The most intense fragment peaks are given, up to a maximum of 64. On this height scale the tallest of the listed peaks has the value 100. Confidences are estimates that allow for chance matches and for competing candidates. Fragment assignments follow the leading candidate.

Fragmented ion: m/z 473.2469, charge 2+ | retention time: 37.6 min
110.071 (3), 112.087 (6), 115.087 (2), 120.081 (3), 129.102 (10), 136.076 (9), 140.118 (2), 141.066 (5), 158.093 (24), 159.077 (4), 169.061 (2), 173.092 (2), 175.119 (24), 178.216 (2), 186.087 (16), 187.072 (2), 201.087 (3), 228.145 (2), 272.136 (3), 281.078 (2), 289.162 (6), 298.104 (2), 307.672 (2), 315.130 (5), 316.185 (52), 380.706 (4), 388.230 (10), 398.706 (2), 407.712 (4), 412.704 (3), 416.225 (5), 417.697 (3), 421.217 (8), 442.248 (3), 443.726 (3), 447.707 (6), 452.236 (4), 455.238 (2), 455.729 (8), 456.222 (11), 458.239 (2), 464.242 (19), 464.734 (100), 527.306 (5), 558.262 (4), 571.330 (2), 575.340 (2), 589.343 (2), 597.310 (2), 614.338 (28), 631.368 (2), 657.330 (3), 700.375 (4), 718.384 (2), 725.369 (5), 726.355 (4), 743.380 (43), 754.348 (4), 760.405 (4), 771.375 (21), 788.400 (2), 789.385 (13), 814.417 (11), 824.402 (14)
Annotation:
ion	m/z
y1	175.119
y2	289.162
y3	388.230
y5	631.368
y5++	316.185
y6	760.405
y6++	380.706
y7++	416.225
b2	186.087
b3	315.130
b5	558.262
b6	657.330
b7	771.375
y2-NH3	272.136
y4-NH3	527.306
y5-NH3	614.338
y5-NH3++	307.672
y6-NH3	743.380
y7-NH3	814.417
y7-NH3++	407.712
b2-NH3	169.061
b3-NH3	298.104
b7-NH3	754.348
a2	158.093
p-H2O++	464.242
p-NH3++	464.734
int. AE-CO	173.092
int. AE	201.087
imm(R-NH3)	112.087
Putative peptide: NAESRVNR - high, 99%
Modifications: none | Precursor error: +0.5 ppm | Intensity explained: 73% | Bond coverage: 6 of 7 | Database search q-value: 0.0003 | Protein: Septin-7 (SEPTIN7, Q16181) | Observed mass: 944.479 Da | Residues the ladder does not order: S4-R5

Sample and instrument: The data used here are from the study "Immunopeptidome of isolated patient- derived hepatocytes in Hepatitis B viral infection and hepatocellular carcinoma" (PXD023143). The specimen is from Homo sapiens. Sample details: extract: HLA-I bound peptides (immunoprecipitation). The peptides were analyzed without enzymatic digestion. Fragmentation by HCD; spectra measured on Orbitrap Fusion Lumos.